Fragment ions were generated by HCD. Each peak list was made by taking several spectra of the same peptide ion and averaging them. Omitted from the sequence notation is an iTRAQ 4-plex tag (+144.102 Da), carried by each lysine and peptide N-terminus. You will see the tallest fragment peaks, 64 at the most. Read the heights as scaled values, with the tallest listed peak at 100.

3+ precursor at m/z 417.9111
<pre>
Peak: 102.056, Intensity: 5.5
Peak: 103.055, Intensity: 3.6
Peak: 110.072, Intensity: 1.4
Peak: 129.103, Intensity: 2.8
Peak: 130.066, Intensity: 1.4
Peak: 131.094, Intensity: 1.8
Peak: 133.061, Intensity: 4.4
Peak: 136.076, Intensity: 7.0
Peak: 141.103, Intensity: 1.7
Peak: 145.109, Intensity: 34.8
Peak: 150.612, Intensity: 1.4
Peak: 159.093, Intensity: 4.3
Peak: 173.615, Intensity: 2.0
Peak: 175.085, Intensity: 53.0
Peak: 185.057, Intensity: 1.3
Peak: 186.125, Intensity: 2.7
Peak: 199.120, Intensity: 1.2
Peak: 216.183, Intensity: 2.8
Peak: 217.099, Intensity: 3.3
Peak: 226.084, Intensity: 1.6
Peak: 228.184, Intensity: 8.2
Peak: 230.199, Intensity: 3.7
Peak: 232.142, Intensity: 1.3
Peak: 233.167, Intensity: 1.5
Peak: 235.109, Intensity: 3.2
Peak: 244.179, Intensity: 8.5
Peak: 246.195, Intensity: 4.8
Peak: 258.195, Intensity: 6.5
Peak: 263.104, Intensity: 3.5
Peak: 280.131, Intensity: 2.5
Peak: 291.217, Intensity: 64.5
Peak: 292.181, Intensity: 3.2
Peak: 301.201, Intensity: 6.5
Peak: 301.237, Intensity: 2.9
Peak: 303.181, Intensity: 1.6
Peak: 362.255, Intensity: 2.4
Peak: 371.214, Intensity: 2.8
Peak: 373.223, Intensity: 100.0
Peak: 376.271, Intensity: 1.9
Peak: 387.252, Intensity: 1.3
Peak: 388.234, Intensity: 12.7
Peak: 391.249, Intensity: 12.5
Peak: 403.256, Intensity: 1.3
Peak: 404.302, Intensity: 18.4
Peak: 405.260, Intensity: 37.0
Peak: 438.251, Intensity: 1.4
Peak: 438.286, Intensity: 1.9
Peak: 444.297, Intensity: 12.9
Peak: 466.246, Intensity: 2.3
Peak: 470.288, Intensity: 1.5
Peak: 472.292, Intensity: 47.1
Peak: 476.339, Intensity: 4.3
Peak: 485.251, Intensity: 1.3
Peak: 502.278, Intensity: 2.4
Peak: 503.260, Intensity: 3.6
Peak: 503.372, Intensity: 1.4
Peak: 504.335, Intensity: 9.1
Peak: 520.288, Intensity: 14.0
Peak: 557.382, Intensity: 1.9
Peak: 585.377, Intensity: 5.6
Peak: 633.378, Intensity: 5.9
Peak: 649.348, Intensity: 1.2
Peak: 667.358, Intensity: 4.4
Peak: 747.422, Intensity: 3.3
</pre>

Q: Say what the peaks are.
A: 145.109 cleaved tag, 230.199 a1, 235.109 int(FD-CO), 258.195 b1, 263.104 int(FD), 291.217 y1, 373.223 b2, 387.252 y2-H2O, 388.234 y2-NH3, 405.260 y2, 444.297 a3, 472.292 b3, 502.278 y3-H2O, 503.260 y3-NH3, 520.288 y3, 557.382 a4, 585.377 b4, 649.348 y4-H2O, 667.358 y4

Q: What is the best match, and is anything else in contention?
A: {"LDVIFDNK": "confident"}

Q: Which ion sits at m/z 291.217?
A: m/z 291.217 is y1: the last residue (K), charge 1+.

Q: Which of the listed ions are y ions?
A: y1, y2, y3 and y4.

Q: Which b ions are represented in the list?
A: b1, b2, b3 and b4.